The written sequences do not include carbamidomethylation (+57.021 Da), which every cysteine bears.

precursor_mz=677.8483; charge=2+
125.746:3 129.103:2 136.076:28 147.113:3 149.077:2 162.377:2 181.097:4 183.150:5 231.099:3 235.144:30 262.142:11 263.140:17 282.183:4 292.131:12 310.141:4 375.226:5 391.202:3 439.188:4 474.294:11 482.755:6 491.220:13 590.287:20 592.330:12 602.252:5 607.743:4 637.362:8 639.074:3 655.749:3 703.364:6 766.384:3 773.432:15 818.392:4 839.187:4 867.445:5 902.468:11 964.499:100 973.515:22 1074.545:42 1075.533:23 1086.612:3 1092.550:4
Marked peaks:
mz,ion
147.113,y1 +K
262.142,y2 +D
375.226,y3 +I
474.294,y4 +V
637.362,y5 +Y
766.384,y6 +E
867.445,y7 +T
964.499,y8 +P
482.755,y8^2+
1092.550,y9 +Q
263.140,b2 +VY
391.202,b3 +Q
129.103,y1-18
1074.545,y9-18
1075.533,b9-18
235.144,a2
231.099,TE internal
292.131,YQ internal
590.287,PTEYV internal
703.364,PTEYVI internal
136.076,Imm-Y
Match: VYQPTEYVIDK, 99%
Chemical formula: C63H95N13O20
Theoretical neutral mass: 1353.6816 Da
Bond coverage: 9 of 10
Source protein: Acetyl-coenzyme A synthetase (LOC113494016, A0A7E5VHY8)
Residues: 4-14
Neutral mass: 1353.682 Da
Order taken from the database: V1-Y2

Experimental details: Species listed for the study: Spodoptera frugiperda and Trichoplusia ni. The protein sample was treated with trypsin for digestion. Charge deconvolution was applied to those fragments whose charge was readable.